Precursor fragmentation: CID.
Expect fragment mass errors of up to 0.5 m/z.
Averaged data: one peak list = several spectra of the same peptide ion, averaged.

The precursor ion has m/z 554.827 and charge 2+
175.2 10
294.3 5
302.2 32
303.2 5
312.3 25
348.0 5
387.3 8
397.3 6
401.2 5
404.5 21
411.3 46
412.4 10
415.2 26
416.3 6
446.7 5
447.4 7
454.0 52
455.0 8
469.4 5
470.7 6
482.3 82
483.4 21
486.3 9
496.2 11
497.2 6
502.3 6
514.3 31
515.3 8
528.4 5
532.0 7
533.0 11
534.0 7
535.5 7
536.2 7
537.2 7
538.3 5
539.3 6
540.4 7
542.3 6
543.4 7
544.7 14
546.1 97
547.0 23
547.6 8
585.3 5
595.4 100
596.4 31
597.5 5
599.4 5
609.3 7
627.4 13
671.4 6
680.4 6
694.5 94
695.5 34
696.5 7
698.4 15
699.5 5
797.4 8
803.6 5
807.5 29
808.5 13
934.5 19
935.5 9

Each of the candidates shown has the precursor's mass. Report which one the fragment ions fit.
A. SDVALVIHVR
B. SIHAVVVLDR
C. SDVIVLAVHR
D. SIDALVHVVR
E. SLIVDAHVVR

It is C, SDVIVLAVHR. b and y ions matched in the spectrum: 11 for A, 4 for B, 17 for C, 7 for D and 6 for E.

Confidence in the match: high, 99%
Interpreted peaks:
- 595.4: y5
- 546.1: p-H2O^2+
- 694.5: y6
- 482.3: y4
- 454.0: y8^2+
- 411.3: y3
- 695.5: y6 13C
- 302.2: b3
- 514.3: b5
- 596.4: y5 13C
- 807.5: y7
- 415.2: b4
- 312.3: y2
- 404.5: y7^2+
- 483.4: y4 13C
- 934.5: b9
- 698.4: b7
- 808.5: y7 13C
- 627.4: b6
- 175.2: y1
- 412.4: y3 13C
- 486.3: a5
- 935.5: b9 13C
- 515.3: b5 13C
- 387.3: a4
- 797.4: b8
- 609.3: b6-H2O
- 680.4: b7-H2O
- 397.3: b4-H2O
- 416.3: b4 13C
- 699.5: b7 13C
- 599.4: a6